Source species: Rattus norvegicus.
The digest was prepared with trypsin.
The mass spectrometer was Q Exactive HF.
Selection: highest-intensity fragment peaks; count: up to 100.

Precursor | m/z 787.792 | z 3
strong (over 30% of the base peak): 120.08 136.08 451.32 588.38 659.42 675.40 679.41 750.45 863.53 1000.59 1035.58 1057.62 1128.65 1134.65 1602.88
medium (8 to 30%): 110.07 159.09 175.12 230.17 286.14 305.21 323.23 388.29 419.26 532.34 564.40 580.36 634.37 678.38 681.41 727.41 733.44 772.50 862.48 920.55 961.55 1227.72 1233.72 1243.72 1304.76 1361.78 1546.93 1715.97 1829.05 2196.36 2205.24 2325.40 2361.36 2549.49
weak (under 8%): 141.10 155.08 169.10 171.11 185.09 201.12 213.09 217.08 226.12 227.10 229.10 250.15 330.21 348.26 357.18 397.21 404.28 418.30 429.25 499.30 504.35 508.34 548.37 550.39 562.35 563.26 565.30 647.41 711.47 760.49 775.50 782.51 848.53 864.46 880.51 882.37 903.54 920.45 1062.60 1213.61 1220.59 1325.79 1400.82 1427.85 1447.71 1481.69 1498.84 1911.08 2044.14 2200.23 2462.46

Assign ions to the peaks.
y1 at 451.32; y2 at 588.38; y3 at 659.42; y3^2+ at 330.21; y4 at 772.50; y5 at 903.54; y6 at 1000.59; y7 at 1057.62; y8 at 1128.65; y9 at 1227.72; y12 at 1498.84; b1 at 419.26; b2 at 532.34; b3 at 679.41; b4 at 750.45; b5 at 863.53; b6 at 920.55; b7 at 1035.58; b8 at 1134.65; b9 at 1233.72; b10 at 1304.76; b11 at 1361.78; a2 at 504.35; prec at 2361.36; internal GP at 155.08; internal IG at 171.11; internal AGP at 226.12; internal PM at 229.10; internal IGD at 286.14; internal AIGD at 357.18; immonium H at 110.07; immonium F at 120.08; tag ion at 305.21

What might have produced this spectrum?
  [TMTpro]-NIFAIGDVVAGPMLAHK[TMTpro] [very strong]

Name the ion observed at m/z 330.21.
Assignment for m/z 330.21: y3^2+, i.e. the last 3 residues (AHK), charge 2+.

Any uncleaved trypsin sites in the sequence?
No site was missed.

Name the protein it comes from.
Dihydrolipoyl dehydrogenase, mitochondrial (Dld, Q6P6R2), residues 349 to 365.